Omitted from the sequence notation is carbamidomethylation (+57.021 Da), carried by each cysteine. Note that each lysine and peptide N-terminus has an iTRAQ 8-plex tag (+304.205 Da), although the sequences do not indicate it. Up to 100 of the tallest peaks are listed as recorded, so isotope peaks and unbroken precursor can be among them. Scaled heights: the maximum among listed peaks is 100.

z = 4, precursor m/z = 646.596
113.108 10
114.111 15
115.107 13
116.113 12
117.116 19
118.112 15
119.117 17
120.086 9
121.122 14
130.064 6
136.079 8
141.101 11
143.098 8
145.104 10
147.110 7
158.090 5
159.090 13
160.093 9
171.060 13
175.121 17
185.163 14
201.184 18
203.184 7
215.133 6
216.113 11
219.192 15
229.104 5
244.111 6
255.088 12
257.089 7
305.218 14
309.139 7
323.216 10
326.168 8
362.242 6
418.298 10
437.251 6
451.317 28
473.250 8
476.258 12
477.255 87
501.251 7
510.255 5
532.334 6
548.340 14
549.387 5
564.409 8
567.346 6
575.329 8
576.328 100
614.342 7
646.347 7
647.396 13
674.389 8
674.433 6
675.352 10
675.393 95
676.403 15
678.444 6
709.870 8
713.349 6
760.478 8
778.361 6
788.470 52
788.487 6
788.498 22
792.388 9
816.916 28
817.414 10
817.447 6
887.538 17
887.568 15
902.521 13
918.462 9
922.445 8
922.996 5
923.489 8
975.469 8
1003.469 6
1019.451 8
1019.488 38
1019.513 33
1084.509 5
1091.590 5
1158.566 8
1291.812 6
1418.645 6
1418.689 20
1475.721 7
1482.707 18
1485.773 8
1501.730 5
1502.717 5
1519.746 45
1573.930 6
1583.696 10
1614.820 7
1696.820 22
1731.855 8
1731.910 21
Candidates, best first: {"GDVVIVLTGWRPGSGFTNTM[+15.9949]R": 0.90}
Modified residues: oxidation on M20
Molecular formula: C107[13C]7H183N32[15N]O33S
Intensity explained: 48%
Bonds covered: 10 of 20
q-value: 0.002
From protein: Pyruvate kinase PKM (Pkm, P52480)
Position in protein: 506-526
Neutral mass: 2582.355 Da
Order not fixed by the main ion series: W10-M20
Fragment matches: reporter ion 113.108, reporter ion 114.111, reporter ion 115.107, reporter ion 116.113, reporter ion 117.116, reporter ion 118.112, reporter ion 119.117, reporter ion 121.122, y1-NH3 158.090, W immonium 159.090, y1 175.121, b1 362.242, y4-CH4SO 473.250, b2 477.255, a3 548.340, b3 576.328, b4 675.393, b4 M+1 676.403, y12++ 713.349, b5 788.487, y14++ 792.388, b6 887.538, y9-CH4SO 922.445, y10-CH4SO 1019.488, y13-CH4SO 1418.689, y13 1482.707, y14-CH4SO 1519.746, y15 1696.820

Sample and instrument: organism=Mus musculus. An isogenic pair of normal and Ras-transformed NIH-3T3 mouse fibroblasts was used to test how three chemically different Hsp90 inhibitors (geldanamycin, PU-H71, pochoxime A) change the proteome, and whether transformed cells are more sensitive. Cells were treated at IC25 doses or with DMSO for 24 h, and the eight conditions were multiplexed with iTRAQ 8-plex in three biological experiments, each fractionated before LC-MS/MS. Sample details: material: cultured fibroblast cells; time: 24 h treatment; medium: DMEM with 10% fetal bovine serum; mixed in run: normal NIH-3T3 and Ras-transformed NIH-3T3 cells treated with vehicle (DMSO), geldanamycin, PU-H71 or pochoxime A. Peptides were generated by digestion with trypsin. Measured on TripleTOF 5600.